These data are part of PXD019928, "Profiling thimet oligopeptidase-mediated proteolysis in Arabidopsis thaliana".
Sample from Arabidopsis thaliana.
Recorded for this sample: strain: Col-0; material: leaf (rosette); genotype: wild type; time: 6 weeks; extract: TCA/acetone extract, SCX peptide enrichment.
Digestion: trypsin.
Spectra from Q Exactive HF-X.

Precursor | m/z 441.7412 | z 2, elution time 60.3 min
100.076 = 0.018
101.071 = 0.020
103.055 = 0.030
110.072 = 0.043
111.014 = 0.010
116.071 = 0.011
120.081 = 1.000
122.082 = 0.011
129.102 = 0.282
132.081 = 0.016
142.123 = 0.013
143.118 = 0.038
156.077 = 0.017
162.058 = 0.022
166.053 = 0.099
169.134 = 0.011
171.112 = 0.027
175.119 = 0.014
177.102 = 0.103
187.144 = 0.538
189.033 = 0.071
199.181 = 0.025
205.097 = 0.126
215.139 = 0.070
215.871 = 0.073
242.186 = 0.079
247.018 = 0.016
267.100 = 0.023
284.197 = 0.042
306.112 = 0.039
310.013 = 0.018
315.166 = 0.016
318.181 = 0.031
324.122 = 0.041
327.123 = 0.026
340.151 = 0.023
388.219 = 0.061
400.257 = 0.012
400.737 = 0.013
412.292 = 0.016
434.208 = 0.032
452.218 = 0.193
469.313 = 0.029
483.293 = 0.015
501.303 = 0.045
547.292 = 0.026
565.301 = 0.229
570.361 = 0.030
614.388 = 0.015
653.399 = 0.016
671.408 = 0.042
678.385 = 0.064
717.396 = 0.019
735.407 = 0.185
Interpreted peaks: immonium F at 120.081; internal GI-CO at 143.118; y1 at 166.053; internal GI at 171.112; a2 at 177.102; b2 at 205.097; internal IK at 242.186; y2 at 267.100; internal GII at 284.197; y3-H2O at 306.112; b3 at 318.181; y3 at 324.122; y4-CH4SO at 388.219; internal IKGT at 400.257; internal GIIK at 412.292; y4-H2O at 434.208; y4 at 452.218; y5-CH4SO at 501.303; y5-H2O at 547.292; y5 at 565.301; y6-CH4SO at 614.388; y7-CH4SO at 671.408; y6 at 678.385; y7-H2O at 717.396; y7 at 735.407
Call: FGIIKGTM(ox) (prob. 0.99)
Mods: oxidation on M8
Formula: C40H67N9O11S
Theoretical neutral mass: 881.4681 Da
Share of listed intensity explained: 63%
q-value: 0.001
Observed mass: 881.468 Da
Stretches of unproven order: none